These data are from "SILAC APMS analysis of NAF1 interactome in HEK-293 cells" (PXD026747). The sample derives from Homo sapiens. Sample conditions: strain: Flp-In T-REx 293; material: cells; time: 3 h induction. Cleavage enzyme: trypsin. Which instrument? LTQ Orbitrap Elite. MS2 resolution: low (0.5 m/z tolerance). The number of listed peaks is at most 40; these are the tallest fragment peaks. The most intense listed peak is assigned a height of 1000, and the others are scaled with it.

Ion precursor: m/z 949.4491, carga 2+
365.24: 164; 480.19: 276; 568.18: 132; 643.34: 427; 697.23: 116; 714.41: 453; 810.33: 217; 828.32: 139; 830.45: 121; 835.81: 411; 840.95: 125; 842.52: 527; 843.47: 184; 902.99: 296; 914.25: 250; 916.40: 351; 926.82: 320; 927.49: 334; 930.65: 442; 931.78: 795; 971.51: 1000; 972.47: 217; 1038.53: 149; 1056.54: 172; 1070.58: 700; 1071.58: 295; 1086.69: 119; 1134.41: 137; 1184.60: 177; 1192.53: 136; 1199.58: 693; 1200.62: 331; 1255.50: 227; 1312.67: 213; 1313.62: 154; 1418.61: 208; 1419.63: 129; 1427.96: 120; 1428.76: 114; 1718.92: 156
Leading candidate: GYSYDLEVEQAYDLAR[Label:13C(6)]
Confidence: 99%
Other contenders: -
Modifications: a heavy SILAC label on R16; Calculated monoisotopic mass: 1896.8837 Da; Matched intensity: 66%; Backbone bonds with an ion: 9 of 15; Protein: Proteasome subunit beta type-5 (PSMB5, P28074); Residues: 201-216; Precursor neutral mass: 1896.884 Da
Fragment ions: 365.24 y3, 480.19 y4, 568.18 b5-H2O, 643.34 y5, 714.41 y6, 810.33 b7-H2O, 828.32 b7, 830.45 y14-H2O(2+), 842.52 y7, 843.47 y7 13C, 927.49 b8, 971.51 y8, 972.47 y8 13C, 1038.53 b9-H2O, 1056.54 b9, 1070.58 y9, 1071.58 y9 13C, 1184.60 b10, 1199.58 y10, 1200.62 y10 13C, 1255.50 b11, 1312.67 y11, 1313.62 y11 13C, 1418.61 b12, 1419.63 b12 13C